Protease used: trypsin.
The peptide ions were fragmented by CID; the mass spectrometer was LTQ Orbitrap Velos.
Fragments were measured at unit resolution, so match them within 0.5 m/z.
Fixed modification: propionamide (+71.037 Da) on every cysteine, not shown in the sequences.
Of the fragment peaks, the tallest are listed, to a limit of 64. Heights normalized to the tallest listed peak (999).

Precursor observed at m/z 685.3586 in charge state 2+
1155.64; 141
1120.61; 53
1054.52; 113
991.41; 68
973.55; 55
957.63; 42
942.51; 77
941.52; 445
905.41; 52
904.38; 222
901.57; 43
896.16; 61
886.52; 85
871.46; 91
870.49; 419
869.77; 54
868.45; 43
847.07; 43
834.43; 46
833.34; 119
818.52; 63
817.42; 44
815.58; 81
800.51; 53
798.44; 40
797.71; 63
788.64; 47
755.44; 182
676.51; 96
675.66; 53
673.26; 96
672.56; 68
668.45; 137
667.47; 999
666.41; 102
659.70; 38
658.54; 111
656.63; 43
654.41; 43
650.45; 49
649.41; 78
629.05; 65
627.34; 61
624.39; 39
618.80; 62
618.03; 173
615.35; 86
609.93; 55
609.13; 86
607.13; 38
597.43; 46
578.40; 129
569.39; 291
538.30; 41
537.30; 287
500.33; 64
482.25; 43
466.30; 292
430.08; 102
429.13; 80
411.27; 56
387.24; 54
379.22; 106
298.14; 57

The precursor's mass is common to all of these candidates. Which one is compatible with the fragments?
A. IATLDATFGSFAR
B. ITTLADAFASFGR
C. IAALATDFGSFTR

ITTLADAFASFGR, choice B. Match counts for b and y ions: 4 for A, 16 for B and 2 for C.

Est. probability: 0.99
Peak identities: 298.14 b3-H2O; 379.22 y3; 411.27 b4-H2O; 466.30 y4; 482.25 b5-H2O; 500.33 b5; 537.30 y5; 538.30 y5 iso1; 569.39 y11-H2O++; 578.40 y11++; 597.43 b6-H2O; 615.35 b6; 666.41 y6-H2O; 676.51 p-H2O++; 755.44 y7; 833.34 b8; 834.43 b8 iso1; 870.49 y8; 871.46 y8 iso1; 886.52 b9-H2O; 904.38 b9; 905.41 b9 iso1; 941.52 y9; 942.51 y9 iso1; 973.55 b10-H2O; 991.41 b10; 1054.52 y10; 1120.61 b11-H2O; 1155.64 y11